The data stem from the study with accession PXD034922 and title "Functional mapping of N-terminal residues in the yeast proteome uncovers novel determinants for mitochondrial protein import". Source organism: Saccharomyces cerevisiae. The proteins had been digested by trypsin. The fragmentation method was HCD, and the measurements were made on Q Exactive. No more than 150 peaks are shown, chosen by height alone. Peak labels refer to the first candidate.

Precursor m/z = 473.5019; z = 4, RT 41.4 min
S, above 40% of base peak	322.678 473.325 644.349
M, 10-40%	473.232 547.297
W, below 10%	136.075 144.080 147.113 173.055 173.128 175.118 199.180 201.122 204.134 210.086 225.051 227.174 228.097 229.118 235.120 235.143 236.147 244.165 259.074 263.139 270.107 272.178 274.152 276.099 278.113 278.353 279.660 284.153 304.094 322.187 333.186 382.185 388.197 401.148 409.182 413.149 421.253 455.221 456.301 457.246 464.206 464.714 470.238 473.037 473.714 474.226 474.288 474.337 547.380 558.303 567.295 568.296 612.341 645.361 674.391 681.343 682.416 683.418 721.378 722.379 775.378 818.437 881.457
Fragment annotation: 173.128: a2; 175.118: y1; 201.122: b2; 284.153: y5++; 333.186: y3; 457.246: y12+++; 470.238: y4; 567.295: y5; 568.296: y5 iso1; 681.343: y6; 881.457: y8
Best hit: ISSPHFVEISLNPHGTR (probable)
Elemental formula: C84H131N25O25
Calculated monoisotopic mass: 1889.9748 Da
Precursor mass error: +2.0 ppm
Protein match: Pumilio homology domain family member 4 (PUF4, P25339)
Protein positions: 635-651
Taxon: Saccharomyces cerevisiae
Measured neutral mass: 1889.978 Da
Residues the ladder does not order: I1-S2, S3-H5, F6-I9, S10-L11, G15-T16